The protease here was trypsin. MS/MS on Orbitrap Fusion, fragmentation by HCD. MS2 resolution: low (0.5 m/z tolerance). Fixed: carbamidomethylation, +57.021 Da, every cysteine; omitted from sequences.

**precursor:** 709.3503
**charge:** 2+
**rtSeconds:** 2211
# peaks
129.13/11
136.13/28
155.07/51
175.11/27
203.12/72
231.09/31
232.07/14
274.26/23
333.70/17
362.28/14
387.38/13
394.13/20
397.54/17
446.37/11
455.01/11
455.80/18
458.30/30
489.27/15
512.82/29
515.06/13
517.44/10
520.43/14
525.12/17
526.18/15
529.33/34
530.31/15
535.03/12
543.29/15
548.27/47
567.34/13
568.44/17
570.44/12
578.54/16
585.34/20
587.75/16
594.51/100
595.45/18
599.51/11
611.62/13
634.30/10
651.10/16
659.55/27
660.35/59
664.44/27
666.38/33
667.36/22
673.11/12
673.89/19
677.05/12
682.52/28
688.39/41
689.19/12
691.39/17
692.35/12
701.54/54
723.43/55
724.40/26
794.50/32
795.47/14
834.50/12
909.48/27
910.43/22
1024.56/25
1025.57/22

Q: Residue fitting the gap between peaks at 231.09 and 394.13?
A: Gap: 163.04 | Match: tyrosine (Y) | Residue mass: 163.06

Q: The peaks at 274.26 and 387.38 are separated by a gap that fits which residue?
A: The match is leucine or isoleucine (L/I): gap 113.12, residue mass 113.08.

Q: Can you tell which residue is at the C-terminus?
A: That is arginine (R).

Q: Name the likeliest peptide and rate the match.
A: VMYDDAGHAAIVR - 99%

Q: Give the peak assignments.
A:
mz,ion
136.13,imm. Y
175.11,y1
203.12,a2
231.09,b2
274.26,y2
333.70,y6^2
362.28,y7^2
387.38,y3
394.13,b3
458.30,y4
512.82,y10^2
529.33,y5
530.31,y5 iso1
594.51,y11^2
666.38,y6
723.43,y7
724.40,y7 iso1
794.50,y8
795.47,y8 iso1
909.48,y9
1024.56,y10

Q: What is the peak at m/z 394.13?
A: The m/z 394.13 peak is b3, meaning the first 3 residues (VMY), charge 1+.

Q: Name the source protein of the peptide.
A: Aminopeptidase (HKX05_02730, A0A7Y7QSK6, Sphingomonas sanguinis), residues 547 to 559 (not unique: other genes encoding it, 4).